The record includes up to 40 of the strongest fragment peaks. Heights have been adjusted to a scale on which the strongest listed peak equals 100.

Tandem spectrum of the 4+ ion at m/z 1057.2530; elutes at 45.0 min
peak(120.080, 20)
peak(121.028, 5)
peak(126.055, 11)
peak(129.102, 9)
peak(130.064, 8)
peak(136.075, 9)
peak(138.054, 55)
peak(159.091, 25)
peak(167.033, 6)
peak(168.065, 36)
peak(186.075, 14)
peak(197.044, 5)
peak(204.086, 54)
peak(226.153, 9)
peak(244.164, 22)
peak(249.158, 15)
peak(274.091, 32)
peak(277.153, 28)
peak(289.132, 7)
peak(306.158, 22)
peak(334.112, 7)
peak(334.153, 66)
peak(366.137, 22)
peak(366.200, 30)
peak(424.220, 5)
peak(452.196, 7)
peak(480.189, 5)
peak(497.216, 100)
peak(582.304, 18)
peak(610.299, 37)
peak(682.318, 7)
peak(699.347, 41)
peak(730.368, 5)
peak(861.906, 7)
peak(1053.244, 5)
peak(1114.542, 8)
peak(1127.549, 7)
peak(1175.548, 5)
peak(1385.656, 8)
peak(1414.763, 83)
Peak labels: 244.16 -> y2 +PK; 1114.54 -> y10; 424.22 -> y12^3 +GV; 1385.66 -> y13 +D; 129.10 -> y1-H2O; 226.15 -> y2-H2O; 730.37 -> y7-NH3; 120.08 -> imm. F; 159.09 -> imm. W
Candidate: (+57.02)-KPEVTC(+57.02)VVVDLGHDDPDVQFTWFVDGVETHTATTEPK
Chance of being right: 0.15
Also possible: KPEVTC(+57.02)VVVDLGH(+57.02)DDPDVQFTWFVDGVETHTATTEPK - 0.10; something else - 0.75
The peaks do not settle the modification site.

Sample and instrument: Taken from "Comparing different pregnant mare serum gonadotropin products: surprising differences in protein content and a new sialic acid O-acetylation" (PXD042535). Taxon: Equus caballus. The study compares the protein composition and the site-specific N-glycosylation of four commercial pregnant mare serum gonadotropin (equine chorionic gonadotropin) products by proteomics. Each product is one run, analysed for protein identification and glycopeptides. The protease here was trypsin. Tandem mass spectra were obtained on Q Exactive.